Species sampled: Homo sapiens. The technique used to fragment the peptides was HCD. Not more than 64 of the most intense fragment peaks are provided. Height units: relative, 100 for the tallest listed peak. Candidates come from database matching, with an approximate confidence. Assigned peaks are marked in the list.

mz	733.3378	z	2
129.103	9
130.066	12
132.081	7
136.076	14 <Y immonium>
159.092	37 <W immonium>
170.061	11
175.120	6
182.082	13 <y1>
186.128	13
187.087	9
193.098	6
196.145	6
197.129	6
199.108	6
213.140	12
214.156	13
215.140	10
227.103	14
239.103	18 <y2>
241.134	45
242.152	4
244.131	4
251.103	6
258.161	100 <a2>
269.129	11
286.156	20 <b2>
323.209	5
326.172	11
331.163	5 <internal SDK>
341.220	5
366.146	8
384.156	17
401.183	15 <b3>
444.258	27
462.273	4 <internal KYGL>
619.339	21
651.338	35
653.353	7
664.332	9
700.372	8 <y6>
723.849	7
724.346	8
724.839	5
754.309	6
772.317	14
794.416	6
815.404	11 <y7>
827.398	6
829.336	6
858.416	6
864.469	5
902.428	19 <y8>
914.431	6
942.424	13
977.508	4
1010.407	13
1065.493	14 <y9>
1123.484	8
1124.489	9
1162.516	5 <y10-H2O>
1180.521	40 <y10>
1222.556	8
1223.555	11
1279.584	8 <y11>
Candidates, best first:
  WVDYSDKYGLGY, 99%
Molecular formula: C70H92N14O21 | Monoisotopic mass: 1464.6561 Da | Error: +3.3 ppm | Protein match: Serine/threonine-protein kinase PLK1 (PLK1, P53350) | Species: Homo sapiens | Observed mass: 1464.661 Da